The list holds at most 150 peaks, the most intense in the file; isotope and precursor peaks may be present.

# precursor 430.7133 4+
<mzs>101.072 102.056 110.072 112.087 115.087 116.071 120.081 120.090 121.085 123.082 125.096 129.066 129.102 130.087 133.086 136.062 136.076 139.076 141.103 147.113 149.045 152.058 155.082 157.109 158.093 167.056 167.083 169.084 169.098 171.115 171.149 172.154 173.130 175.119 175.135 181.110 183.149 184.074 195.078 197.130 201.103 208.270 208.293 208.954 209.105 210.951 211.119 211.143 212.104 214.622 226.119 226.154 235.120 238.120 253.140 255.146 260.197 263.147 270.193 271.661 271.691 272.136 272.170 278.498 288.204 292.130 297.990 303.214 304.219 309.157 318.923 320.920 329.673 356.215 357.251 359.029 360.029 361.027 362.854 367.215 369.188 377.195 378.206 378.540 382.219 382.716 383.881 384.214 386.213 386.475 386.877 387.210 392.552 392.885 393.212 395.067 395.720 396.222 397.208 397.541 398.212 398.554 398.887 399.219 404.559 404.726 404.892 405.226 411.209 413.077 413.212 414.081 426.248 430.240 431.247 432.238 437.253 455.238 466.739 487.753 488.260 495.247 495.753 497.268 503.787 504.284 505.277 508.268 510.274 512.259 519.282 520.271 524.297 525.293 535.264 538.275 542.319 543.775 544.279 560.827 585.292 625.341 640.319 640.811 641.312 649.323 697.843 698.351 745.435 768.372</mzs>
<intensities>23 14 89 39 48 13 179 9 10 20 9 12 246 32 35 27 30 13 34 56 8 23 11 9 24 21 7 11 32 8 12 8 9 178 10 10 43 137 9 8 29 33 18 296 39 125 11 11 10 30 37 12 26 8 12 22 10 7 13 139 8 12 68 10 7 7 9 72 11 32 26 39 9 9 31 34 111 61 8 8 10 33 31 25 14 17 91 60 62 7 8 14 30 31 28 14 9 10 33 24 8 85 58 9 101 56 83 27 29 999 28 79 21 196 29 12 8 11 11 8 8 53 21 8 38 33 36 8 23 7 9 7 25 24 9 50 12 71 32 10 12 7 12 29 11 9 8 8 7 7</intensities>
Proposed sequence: VKPQT[+79.9663]PGFQDNRPR, probability 0.99
Elemental formula: C71H115N24O24P
Monoisotopic mass: 1718.8254 Da
Precursor error: -0.7 ppm
Intensity explained: 17%
Backbone bonds with an ion: 7 of 13
Order taken from the database: V1-T5, Q9-D10, N11-R12
What each peak is:
120.081 → immonium F
175.119 → y1
271.661 → y4++
543.775 → y9++
272.170 → y2
495.247 → y8++
112.087 → immonium R-NH3
544.279 → y9++ 13C
393.212 → y6++
525.293 → y4-NH3
158.093 → y1-NH3
101.072 → immonium Q
255.146 → y2-NH3
495.753 → y8++ 13C
542.319 → y4
585.292 → y10-H3PO4++
640.319 → y5-NH3
211.143 → b2-NH3
466.739 → y7++
121.085 → immonium F 13C
649.323 → y11-H3PO4++
535.264 → y9-NH3++
157.109 → y1-H2O
697.843 → y12-H3PO4++
698.351 → y12-H3PO4++ 13C
362.854 → y9+++
768.372 → y6-NH3
263.147 → y4-NH3++

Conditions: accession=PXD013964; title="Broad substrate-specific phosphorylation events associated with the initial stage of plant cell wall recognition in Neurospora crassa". The biological material was derived from Neurospora crassa. The proteins were cleaved with trypsin. The instrument used was Q Exactive.